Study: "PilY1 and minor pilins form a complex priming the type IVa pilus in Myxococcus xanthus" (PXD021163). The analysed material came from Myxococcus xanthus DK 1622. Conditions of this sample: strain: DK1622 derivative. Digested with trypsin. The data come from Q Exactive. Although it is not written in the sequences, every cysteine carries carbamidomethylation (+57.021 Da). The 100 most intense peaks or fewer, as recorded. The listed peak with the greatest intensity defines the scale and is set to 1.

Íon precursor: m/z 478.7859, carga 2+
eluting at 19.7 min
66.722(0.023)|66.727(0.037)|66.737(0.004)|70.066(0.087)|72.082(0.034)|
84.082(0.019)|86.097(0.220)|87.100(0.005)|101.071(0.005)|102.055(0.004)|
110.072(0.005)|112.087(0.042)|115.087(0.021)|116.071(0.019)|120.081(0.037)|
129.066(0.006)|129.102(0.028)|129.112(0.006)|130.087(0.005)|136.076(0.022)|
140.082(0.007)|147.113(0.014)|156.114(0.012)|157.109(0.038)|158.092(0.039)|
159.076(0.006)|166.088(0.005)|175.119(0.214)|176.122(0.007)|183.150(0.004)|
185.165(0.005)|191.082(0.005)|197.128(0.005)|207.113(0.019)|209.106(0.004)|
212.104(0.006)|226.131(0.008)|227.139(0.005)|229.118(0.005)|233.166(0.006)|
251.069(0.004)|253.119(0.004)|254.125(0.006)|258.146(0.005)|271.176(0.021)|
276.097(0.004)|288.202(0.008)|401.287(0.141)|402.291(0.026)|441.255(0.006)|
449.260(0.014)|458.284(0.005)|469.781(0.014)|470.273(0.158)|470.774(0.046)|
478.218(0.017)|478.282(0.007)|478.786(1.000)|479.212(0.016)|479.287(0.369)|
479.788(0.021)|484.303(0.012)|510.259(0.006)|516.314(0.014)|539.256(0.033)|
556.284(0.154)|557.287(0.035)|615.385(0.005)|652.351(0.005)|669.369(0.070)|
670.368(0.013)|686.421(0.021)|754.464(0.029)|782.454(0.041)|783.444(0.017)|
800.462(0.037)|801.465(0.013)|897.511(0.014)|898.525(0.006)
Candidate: RNAVDLLR (very strong)
Theoretical neutral mass: 955.5563 Da
Precursor error: +1.0 ppm
Explained intensity: 83%
Source protein: TonB-dependent receptor (MXAN_7331, Q1CVX9)
Protein's organism: Myxococcus xanthus
Observed mass: 955.557 Da
Residues whose order the peaks leave open: none
Ions assigned:
* 72.082 = imm V
* 86.097 = imm L/I
* 87.100 = imm L/I isotope
* 112.087 = imm R-NH3
* 129.112 = a1
* 157.109 = y1-H2O
* 158.092 = y1-NH3
* 175.119 = y1
* 176.122 = y1 isotope
* 229.118 = int(DL)
* 254.125 = b2-NH3
* 271.176 = y2-NH3
* 288.202 = y2
* 401.287 = y3
* 402.291 = y3 isotope
* 441.255 = b4
* 469.781 = precursor-H2O++
* 470.273 = precursor-NH3++
* 470.774 = precursor-NH3++ isotope
* 478.786 = precursor++
* 479.287 = precursor++ isotope
* 479.788 = precursor++ 2nd isotope
* 516.314 = y4
* 539.256 = b5-NH3
* 556.284 = b5
* 557.287 = b5 isotope
* 615.385 = y5
* 669.369 = b6
* 670.368 = b6 isotope
* 686.421 = y6
* 782.454 = b7
* 783.444 = y7-NH3
* 800.462 = y7
* 801.465 = y7 isotope